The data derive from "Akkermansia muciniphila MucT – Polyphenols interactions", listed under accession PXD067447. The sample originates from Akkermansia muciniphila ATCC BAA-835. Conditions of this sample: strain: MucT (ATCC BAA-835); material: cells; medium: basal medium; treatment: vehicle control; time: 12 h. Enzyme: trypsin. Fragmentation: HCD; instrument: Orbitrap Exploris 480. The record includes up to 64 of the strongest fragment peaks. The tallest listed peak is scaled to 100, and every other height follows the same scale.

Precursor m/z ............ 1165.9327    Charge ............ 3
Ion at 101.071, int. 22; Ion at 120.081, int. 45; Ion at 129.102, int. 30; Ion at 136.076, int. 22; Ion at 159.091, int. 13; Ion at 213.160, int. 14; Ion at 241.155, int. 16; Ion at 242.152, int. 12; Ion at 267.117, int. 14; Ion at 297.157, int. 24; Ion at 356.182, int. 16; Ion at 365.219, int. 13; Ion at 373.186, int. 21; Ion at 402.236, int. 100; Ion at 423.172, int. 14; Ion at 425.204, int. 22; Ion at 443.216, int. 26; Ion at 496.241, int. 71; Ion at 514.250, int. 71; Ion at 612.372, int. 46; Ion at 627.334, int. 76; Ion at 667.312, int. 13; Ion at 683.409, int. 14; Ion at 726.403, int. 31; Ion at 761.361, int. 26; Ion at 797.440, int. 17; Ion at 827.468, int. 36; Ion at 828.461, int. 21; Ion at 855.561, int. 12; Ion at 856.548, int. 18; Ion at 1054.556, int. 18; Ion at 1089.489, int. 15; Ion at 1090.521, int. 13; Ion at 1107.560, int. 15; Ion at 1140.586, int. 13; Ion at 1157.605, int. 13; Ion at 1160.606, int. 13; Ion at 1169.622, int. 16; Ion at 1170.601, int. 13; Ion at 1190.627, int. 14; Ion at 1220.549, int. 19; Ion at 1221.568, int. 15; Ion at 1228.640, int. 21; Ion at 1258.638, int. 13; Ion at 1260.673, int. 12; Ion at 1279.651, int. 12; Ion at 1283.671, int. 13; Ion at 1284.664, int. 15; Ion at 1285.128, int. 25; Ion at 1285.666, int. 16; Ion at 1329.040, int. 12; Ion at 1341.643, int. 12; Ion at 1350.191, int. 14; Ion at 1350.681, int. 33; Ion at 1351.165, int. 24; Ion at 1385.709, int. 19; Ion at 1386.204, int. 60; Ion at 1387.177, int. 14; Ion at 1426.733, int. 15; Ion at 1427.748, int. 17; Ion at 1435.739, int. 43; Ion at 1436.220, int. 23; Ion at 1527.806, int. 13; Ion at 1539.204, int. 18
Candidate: [Delta:H(2)C(2)]-LTDSALVAMIEIIDLPREAAEKEEAPATTEATA, probability 40%
Peak annotations:
a2: 213.160
b2: 241.155
b3: 356.182
b4-H2O: 425.204
b4: 443.216
b5-H2O: 496.241
b5: 514.250
b6: 627.334
b7: 726.403
y8: 761.361
b8: 797.440
b11: 1170.601
b12: 1283.671
y24²⁺: 1284.664
y25-NH3²⁺: 1341.643
y25²⁺: 1350.191
y26²⁺: 1385.709
y26²⁺ M+1: 1386.204
y27-NH3²⁺: 1426.733